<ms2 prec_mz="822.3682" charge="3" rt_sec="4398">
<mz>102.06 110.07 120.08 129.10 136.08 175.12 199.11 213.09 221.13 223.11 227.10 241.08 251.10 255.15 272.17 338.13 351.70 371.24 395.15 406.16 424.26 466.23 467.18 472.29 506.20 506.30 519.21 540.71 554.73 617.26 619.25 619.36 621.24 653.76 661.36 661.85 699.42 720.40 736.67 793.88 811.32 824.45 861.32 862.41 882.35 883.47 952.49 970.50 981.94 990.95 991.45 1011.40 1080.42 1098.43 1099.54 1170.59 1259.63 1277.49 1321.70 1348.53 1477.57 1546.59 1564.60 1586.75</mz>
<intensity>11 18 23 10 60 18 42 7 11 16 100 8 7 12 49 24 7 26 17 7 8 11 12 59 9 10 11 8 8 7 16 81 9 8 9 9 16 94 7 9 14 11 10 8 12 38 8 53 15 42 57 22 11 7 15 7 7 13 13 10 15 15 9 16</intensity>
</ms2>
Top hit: QEPEPC[Carbamidomethyl]HPGFDAESYTFTVPR isolated at M+1 [90%]
Mods: carbamidomethylation on C6 | Chemical formula: C109H154N28O36S | Theoretical neutral mass: 2463.0801 Da | Backbone bonds with an ion: 13 of 20 | Protein: Cadherin-1 (CDH1, P12830) | Position in protein: 23-43 | Residues the ladder does not order: Q1-E4, P5-C6, P8-D11
Interpreted peaks: 102.06 = immonium E | 110.07 = immonium H | 120.08 = immonium F | 136.08 = immonium Y | 175.12 = y1 | 199.11 = internal EP-CO | 223.11 = internal SY-CO | 227.10 = internal EP | 241.08 = b2-NH3 | 251.10 = internal SY | 255.15 = y2-NH3 | 272.17 = y2 | 338.13 = b3-NH3 | 351.70 = y6-H2O^2 | 371.24 = y3 | 395.15 = internal PC[Carbamidomethyl]H | 467.18 = b4-NH3 | 472.29 = y4 | 617.26 = internal PGFDAE | 619.36 = y5 | 621.24 = internal PEPC[Carbamidomethyl]H | 720.40 = y6 | 793.88 = y14^2 | 861.32 = b7-NH3 | 862.41 = y15^2 | 883.47 = y7 | 952.49 = y8-H2O | 970.50 = y8 | 981.94 = y17-H2O^2 | 990.95 = y17^2 | 991.45 = y17^2 iso1 | 1099.54 = y9 | 1170.59 = y10 | 1277.49 = b11-NH3 | 1348.53 = b12-NH3 | 1477.57 = b13-NH3 | 1564.60 = b14-NH3 | 1586.75 = y14

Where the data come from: Species sampled: Homo sapiens. Experimental condition: material: bladder tissue; method: LC-MS/MS, Q Exactive HF. Ion dissociation was performed by HCD.